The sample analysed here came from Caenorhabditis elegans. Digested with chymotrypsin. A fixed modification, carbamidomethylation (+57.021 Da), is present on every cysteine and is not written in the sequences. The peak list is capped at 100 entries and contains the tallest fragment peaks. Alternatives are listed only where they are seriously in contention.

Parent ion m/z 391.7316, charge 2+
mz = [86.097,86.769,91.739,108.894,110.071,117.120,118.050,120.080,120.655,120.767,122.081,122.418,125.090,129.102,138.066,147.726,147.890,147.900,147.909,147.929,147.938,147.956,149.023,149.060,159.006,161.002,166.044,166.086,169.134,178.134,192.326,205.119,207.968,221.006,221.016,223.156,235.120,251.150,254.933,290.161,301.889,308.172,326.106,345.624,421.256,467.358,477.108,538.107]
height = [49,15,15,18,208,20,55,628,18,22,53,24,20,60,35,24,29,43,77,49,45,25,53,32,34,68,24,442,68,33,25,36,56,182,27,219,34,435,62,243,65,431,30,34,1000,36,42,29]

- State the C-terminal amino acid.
  Phenylalanine (F)

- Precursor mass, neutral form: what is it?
  Using (m/z − 1.00728) × 2, the mass is 781.449 Da.

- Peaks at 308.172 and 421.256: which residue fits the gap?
  Here the gap is 113.084, a match for leucine or isoleucine (L/I) with its residue mass of 113.084.

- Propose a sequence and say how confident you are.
  HLGLPVF, very likely

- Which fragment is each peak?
  421.256 b4, 120.080 imm F, 166.086 y1, 251.150 b2, 308.172 b3, 290.161 b3-18, 223.156 a2, 110.071 imm H, 86.097 imm L/I

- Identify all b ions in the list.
  b2, b3 and b4.

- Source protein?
  Succinate--CoA ligase [ADP/GDP-forming] subunit alpha, mitochondrial (sucl-1, P53596), residues 73 to 79 (not unique: other genes encoding it, 1).